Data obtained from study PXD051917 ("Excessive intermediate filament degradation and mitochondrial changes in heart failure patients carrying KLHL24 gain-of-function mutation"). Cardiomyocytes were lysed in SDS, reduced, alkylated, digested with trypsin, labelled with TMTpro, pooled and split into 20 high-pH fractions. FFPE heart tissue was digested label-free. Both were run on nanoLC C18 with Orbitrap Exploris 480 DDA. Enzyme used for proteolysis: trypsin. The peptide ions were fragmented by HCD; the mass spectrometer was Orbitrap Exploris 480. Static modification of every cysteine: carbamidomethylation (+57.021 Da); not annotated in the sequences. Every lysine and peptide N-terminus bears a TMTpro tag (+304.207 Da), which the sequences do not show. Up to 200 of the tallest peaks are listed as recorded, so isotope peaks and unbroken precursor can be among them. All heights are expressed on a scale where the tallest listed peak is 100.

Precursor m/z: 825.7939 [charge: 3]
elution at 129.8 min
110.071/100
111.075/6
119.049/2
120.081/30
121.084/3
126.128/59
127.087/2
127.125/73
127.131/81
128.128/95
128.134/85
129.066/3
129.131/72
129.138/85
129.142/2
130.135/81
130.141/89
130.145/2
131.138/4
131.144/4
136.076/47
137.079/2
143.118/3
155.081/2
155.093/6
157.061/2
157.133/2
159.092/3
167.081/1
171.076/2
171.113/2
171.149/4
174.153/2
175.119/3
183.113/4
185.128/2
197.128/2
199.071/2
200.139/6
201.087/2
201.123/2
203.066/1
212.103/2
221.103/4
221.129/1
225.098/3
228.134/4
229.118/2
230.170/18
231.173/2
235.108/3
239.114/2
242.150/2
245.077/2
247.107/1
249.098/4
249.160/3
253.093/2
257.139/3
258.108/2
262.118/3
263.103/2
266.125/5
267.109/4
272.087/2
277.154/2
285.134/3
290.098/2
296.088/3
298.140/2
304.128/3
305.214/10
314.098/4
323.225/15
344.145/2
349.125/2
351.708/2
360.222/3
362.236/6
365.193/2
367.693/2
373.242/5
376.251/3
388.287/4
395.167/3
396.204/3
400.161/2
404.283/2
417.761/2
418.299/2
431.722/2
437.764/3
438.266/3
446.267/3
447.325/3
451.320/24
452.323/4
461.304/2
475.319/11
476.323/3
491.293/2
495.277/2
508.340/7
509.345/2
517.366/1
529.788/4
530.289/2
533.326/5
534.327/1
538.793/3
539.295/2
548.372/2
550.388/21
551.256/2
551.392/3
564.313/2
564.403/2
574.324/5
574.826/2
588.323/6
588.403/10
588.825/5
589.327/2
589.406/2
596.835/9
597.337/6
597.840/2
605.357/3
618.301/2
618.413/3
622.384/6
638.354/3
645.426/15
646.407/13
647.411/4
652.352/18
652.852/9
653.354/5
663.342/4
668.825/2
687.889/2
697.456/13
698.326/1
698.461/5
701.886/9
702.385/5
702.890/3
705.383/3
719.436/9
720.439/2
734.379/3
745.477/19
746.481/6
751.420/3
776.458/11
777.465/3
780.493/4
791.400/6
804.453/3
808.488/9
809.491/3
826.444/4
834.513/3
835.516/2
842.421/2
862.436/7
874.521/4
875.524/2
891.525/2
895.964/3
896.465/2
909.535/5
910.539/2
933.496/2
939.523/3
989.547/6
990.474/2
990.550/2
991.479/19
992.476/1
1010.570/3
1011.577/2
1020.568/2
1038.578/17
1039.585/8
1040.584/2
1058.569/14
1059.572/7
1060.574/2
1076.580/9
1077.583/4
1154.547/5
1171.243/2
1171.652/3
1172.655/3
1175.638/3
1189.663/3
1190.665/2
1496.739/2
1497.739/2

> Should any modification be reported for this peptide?
None.

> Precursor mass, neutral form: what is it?
2474.360 Da [(m/z − 1.00728) × 3].

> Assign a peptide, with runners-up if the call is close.
1) LDIVEDSIYIAYGPNGK [99%]

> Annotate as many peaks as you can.
reporter ion	128.128
reporter ion	130.141
reporter ion	129.138
reporter ion	128.134
reporter ion	127.131
reporter ion	130.135
reporter ion	127.125
reporter ion	129.131
reporter ion	126.128
imm(Y)	136.076
y1	451.320
b4	745.477
b7-H2O	1058.569
b3	646.407
y5	776.458
cleaved tag	305.214
b7	1076.580
y4	719.436
b7-H2O+i	1059.572
y2	508.340
b6	989.547
b4+i	746.481
y3	622.384
b2	533.326
y1+i	452.323
b7+i	1077.583
b5	874.521
reporter ion	131.144
b3+i	647.411
reporter ion	131.138
y6	939.523
b8-H2O	1171.652
a3	618.413
y5+i	777.465
y4²⁺	360.222
b8	1189.663
y3-NH3	605.357
b8-H2O+i	1172.655
b1	418.299
y4-NH3²⁺	351.708
y2+i	509.345
VED internal	344.145
b8+i	1190.665
b6+i	990.550
reporter ion	129.142
imm(Y)+i	137.079
b5+i	875.524
y4+i	720.439
reporter ion	130.145
b7-H2O+2i	1060.574
b2+i	534.327

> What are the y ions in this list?
y1, y2, y3, y4, y5 and y6.

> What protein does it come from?
RNA-binding protein 12 (RBM12, Q9NTZ6), residues 453 to 469.